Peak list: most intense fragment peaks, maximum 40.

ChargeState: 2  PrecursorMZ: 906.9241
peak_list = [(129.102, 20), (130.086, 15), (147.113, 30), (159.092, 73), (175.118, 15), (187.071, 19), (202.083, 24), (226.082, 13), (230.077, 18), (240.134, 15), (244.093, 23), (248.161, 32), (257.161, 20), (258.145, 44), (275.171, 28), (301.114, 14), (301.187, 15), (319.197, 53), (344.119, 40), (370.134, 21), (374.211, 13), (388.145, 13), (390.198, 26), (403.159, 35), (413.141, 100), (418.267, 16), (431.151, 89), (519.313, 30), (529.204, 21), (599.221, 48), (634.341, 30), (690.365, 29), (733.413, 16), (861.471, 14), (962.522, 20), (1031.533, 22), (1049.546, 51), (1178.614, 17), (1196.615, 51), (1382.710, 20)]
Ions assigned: 147.113 y1, 248.161 y2, 319.197 y3, 418.267 y4, 519.313 y5, 634.341 y6, 733.413 y7, 861.471 y8, 962.522 y9, 1049.546 y10, 1196.615 y11, 230.077 b2, 344.119 b3, 431.151 b4, 129.102 y1-H2O, 130.086 y1-NH3, 301.187 y3-H2O, 1031.533 y10-H2O, 1178.614 y11-H2O, 413.141 b4-H2O, 599.221 b5-H2O, 202.083 a2, 403.159 a4, 226.082 EN-H2O internal, 244.093 EN internal, 159.092 imm W
Proposed peptide: (carb)-GENSWFSTQVDTVATK [very strong]
Mods: carbamylation on the N-terminus | Elemental formula: C78H117N21O29 | Error: +0.6 ppm | Cleavages seen: 14 of 15 | From protein: Amino acid transporter heavy chain SLC3A2 (SLC3A2, P08195) | Position in protein: 314-329 | Taxon: Homo sapiens | Measured neutral mass: 1811.834 Da | Order taken from the database: G1-E2

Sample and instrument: The sample material stems from Homo sapiens. Sample details: clinical group: histologically normal; time: adult; material: monocytes; extract: basic reversed-phase peptide fractionation; method: basic reversed-phase fractionation, LTQ Orbitrap Elite; fraction: 09. The proteins had been digested by trypsin. Fragmentation type: HCD.